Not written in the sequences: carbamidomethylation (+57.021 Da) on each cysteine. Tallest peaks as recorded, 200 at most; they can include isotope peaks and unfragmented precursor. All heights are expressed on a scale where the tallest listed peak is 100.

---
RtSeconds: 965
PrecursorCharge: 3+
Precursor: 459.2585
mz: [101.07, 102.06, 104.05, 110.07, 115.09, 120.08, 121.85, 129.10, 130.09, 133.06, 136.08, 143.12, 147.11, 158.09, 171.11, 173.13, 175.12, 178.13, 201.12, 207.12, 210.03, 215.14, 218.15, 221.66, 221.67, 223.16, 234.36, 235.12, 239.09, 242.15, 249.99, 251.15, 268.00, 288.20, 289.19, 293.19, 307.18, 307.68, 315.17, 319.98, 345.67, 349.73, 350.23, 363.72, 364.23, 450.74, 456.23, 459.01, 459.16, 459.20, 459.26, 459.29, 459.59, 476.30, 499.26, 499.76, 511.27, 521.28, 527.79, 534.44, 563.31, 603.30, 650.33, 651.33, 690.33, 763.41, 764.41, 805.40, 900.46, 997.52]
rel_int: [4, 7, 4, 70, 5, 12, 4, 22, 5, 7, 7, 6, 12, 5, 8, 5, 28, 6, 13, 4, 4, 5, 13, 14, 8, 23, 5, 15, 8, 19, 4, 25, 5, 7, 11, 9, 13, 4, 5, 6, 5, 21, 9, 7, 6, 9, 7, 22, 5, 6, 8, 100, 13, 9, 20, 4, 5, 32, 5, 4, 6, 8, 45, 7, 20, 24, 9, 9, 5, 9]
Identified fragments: {"110.07": "immonium H", "650.33": "y6", "521.28": "y5", "175.12": "y1", "251.15": "b2", "763.41": "y7", "223.16": "a2", "499.26": "y9^2+", "235.12": "int PH", "307.18": "b5^2+", "120.08": "immonium F", "476.30": "b4", "997.52": "y9", "764.41": "y7 M+1", "450.74": "y8^2+", "102.06": "immonium E", "651.33": "y6 M+1", "363.72": "b6^2+", "563.31": "y10^2+", "364.23": "b6^2+ M+1", "900.46": "y8", "527.79": "b10^2+", "158.09": "y1-NH3", "207.12": "int PH-CO", "499.76": "y9^2+ M+1", "307.68": "b5^2+ M+1"}
Peptide candidates:
1) HLKPHLEGAAFR	99%
Elemental formula: C63H98N20O15
Monoisotopic mass: 1374.7521 Da
Matched intensity: 46%
Bonds covered: 8 of 11
Protein match: Tripartite motif-containing protein 29 (TRIM29, Q14134)
Residues: 198-209
Observed mass: 1374.754 Da
Termini: one end was not made by the enzyme
Order not fixed by the main ion series: H1-L2, G8-A10

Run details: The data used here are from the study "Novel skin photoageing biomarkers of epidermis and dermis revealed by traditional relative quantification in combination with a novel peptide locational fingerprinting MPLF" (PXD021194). Sample from Homo sapiens. Epidermis and dermis were separated with EDTA and homogenised in 8 M urea, digested with trypsin SMART beads, reduced, alkylated, extracted with ethyl acetate and desalted on R3 resin; CSH C18 nanoLC, Q Exactive HF, data-dependent acquisition. Sample details: material: skin epidermis. Proteolysis was carried out with trypsin. How were the ions fragmented? By HCD.